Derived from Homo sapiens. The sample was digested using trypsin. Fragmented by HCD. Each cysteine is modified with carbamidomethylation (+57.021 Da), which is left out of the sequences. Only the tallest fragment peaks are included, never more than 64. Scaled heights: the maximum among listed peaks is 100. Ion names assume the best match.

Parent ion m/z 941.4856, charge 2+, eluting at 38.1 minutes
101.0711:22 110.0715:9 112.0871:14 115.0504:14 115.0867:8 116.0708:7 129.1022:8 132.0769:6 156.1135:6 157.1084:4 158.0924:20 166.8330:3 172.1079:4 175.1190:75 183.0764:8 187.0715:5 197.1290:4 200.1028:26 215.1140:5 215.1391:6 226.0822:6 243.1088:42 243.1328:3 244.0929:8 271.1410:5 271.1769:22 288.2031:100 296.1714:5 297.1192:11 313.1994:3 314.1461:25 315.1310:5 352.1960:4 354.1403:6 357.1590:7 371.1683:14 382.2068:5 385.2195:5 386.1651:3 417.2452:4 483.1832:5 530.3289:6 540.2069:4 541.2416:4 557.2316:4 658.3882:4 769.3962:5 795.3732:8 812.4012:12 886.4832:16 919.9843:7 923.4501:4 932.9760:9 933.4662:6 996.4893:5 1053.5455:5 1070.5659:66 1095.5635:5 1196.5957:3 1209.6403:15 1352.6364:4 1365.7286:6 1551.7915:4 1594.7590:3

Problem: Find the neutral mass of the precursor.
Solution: The m/z less the proton mass (1.00728), all multiplied by 2, is 1880.957 Da.

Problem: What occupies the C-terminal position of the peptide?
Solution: Arginine (R)

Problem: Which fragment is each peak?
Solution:
mz,ion
101.0711,Q immonium
112.0871,R-NH3 immonium
115.0504,b1
157.1084,y1-H2O
158.0924,y1-NH3
172.1079,int QA-CO
175.1190,y1
187.0715,int GE
200.1028,int QA
215.1140,a2
215.1391,int LE-CO
226.0822,b2-NH3
243.1088,b2
243.1328,int LE
244.0929,int GEG
271.1769,y2-NH3
288.2031,y2
297.1192,b3-NH3
313.1994,int GVR
314.1461,b3
315.1310,int AGEG
354.1403,b4-NH3
357.1590,int PMQ
371.1683,b4
386.1651,int QAGE
417.2452,y3
483.1832,b5-NH3
530.3289,y4
540.2069,b6-NH3
541.2416,int PSPMQ
557.2316,b6
658.3882,y5
795.3732,b8-NH3
812.4012,b8
886.4832,y7
932.9760,prec-NH3++
996.4893,b10
1053.5455,y9-NH3
1070.5659,y9
1209.6403,y10-NH3
1352.6364,b13
1365.7286,y12-NH3
1551.7915,y14-NH3
1594.7590,b15

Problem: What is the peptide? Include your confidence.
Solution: (+43.01)-AQAGEGVRPSPMQLELR
Posterior probability: 99%

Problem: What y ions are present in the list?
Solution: y1, y2, y3, y4, y5, y7 and y9.